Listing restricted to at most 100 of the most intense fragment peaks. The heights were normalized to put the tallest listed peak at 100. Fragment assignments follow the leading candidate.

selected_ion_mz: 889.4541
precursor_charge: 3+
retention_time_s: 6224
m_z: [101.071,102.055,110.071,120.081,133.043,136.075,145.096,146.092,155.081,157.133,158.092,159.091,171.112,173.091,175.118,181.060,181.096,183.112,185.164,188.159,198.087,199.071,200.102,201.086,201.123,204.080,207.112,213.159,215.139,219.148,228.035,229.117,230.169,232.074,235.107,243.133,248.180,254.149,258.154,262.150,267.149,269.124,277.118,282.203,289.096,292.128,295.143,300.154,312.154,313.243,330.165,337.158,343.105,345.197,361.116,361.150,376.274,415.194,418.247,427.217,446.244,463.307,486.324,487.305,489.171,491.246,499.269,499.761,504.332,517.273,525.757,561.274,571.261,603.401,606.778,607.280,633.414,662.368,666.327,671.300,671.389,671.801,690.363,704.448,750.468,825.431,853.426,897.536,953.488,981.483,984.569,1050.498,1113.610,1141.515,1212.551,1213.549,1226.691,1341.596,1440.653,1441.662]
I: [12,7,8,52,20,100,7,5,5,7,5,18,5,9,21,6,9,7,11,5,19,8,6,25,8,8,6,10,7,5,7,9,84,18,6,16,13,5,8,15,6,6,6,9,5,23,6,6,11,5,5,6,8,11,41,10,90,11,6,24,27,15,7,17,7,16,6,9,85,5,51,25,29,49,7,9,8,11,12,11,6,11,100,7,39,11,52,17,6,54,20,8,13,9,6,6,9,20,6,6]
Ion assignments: 376.27 y1 +K[+229.1629]; 504.33 y2 +Q; 603.40 y3 +V; 750.47 y4 +F; 897.54 y5 +F; 984.57 y6 +S; 1113.61 y7 +E; 1226.69 y8 +L; 345.20 b1 +[+229.1629]-D; 446.24 b2 +T; 690.36 b4 +PF; 853.43 b5 +Y; 981.48 b6 +Q; 1141.52 b7 +C[+57.0215]; 1212.55 b8 +A; 1341.60 b9 +E; 1440.65 b10 +V; 486.32 y2-18; 487.31 y2-17; 418.25 a2; 662.37 a4; 825.43 a5; 953.49 a6; 173.09 internal AE-28; 185.16 internal VL-28; 201.09 internal AE; 201.12 internal EV-28; 204.08 internal C[+57.0215]A-28; 207.11 internal SF-28; 213.16 internal VL; 215.14 internal LE-28; 229.12 internal EV; 232.07 internal C[+57.0215]A; 235.11 internal SF; 243.13 internal LE; 267.15 internal FF-28; 289.10 internal QC[+57.0215]; 292.13 internal YQ; 295.14 internal FF; 300.15 internal AEV; 312.15 internal LES-18; 330.17 internal LES; 343.11 internal C[+57.0215]AE-18; 361.12 internal C[+57.0215]AE; 489.17 internal QC[+57.0215]AE; 101.07 imm. Q; 102.06 imm. E; 120.08 imm. F; 133.04 imm. C(cam); 136.08 imm. Y; 230.17 cleaved tag; 1213.55 b8 iso1; 1441.66 b10 iso1
Match: [+229.1629]-DTPFYQC[+57.0215]AEVLESFFVQK[+229.1629]
Chance of being right: 0.99
Modified residues: a TMT 6/10/11-plex tag on the N-terminus, carbamidomethylation on C7 and a TMT 6/10/11-plex tag on K18
Mass error: -3.7 ppm
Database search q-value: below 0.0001
From protein: Bromodomain PHD finger transcription factor (Bptf, A2A654)
Residues: 3000-3017
Order not fixed by the main ion series: P3-F4

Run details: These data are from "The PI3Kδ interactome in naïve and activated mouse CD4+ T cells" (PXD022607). Sample: Mus musculus. Experimental condition: material: CD4+ T cell blasts; extract: streptavidin affinity purification; mixed: p110δ-AviTag vs control pull-down, unstimulated vs TCR-stimulated. The peptides come from proteins digested with trypsin. Peptides were fragmented with HCD and the spectra were recorded on Q Exactive Plus.